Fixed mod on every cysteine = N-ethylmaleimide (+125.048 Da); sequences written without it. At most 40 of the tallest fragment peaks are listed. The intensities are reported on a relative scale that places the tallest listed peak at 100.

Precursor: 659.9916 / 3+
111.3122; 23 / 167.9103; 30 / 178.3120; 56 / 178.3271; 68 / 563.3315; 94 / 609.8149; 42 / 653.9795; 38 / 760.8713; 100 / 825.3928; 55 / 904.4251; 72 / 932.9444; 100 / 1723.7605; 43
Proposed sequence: IGSAESQSSATSATHPPPPR
Match confidence: high
Precursor mass error: -1.1 ppm
Cleavages seen: 6 of 19
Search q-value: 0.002
Assigned peaks:
111.3122; 23 [?] / 167.9103; 30 [?] / 178.3120; 56 [?] / 178.3271; 68 [?] / 563.3315; 94 [y5] / 609.8149; 42 [y12²⁺] / 653.9795; 38 [prec-H2O³⁺] / 760.8713; 100 [y15²⁺] / 825.3928; 55 [y16²⁺] / 904.4251; 72 [y18²⁺] / 932.9444; 100 [y19²⁺] / 1723.7605; 43 [?]

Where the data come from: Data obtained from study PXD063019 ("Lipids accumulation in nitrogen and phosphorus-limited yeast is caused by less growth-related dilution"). Species in the dataset: Yarrowia lipolytica and Rhodotorula toruloides. Experimental condition: strain: IFO0880; material: cells; method: label-free data-dependent acquisition, Orbitrap Fusion Lumos. The enzyme used for digestion was trypsin. Fragmentation by HCD.